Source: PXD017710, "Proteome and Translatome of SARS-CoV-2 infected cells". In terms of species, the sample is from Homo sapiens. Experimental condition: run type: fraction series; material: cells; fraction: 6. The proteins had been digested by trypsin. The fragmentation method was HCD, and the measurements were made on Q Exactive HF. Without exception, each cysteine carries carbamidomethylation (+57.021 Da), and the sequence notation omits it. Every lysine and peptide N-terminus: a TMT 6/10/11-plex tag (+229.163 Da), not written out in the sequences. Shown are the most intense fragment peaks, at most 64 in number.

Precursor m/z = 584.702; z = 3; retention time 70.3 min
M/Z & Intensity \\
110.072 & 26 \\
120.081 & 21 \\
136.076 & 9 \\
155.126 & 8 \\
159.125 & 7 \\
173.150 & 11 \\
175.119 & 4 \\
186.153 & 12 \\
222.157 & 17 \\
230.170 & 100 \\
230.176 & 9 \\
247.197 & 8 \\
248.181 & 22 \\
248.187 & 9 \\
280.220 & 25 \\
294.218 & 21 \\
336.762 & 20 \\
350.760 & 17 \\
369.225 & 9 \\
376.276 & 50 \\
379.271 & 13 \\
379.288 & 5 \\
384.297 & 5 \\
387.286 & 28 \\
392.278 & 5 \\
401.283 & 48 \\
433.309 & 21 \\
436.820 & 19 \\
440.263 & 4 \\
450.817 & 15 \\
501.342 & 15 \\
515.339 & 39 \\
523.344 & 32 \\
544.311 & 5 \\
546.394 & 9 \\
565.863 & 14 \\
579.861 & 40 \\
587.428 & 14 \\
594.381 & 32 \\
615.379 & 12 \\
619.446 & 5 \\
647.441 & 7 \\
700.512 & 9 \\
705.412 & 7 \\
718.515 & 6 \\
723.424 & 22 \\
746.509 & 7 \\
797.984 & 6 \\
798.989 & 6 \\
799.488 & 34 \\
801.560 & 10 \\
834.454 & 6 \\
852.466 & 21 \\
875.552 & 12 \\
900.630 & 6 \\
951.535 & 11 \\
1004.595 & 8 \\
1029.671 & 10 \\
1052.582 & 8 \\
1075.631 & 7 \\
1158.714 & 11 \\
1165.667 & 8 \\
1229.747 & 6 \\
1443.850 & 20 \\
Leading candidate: KLTVEEAFK (confident, 99%)
Mods: only the fixed ones; Elemental formula: C73[13C]12H141N14[15N]3O21; Calculated mass: 1751.0802 Da; Explained intensity: 56%; From protein: Epiplakin (EPPK1, P58107); Observed mass: 1751.084 Da
Fragment ions:
ion	m/z
immonium F	120.081
whole tag	230.170
b1++	294.218
b2++	350.760
y1	376.276
b3-H2O++	392.278
b3++	401.283
b4++	450.817
b5++	515.339
y2	523.344
b6++	579.861
b1	587.428
y3	594.381
b7++	615.379
b2	700.512
y4-H2O	705.412
y4	723.424
b3	801.560
y5-H2O	834.454
y5	852.466
b4	900.630
y6	951.535
b5	1029.671
y7	1052.582
b6	1158.714
y8	1165.667
b7	1229.747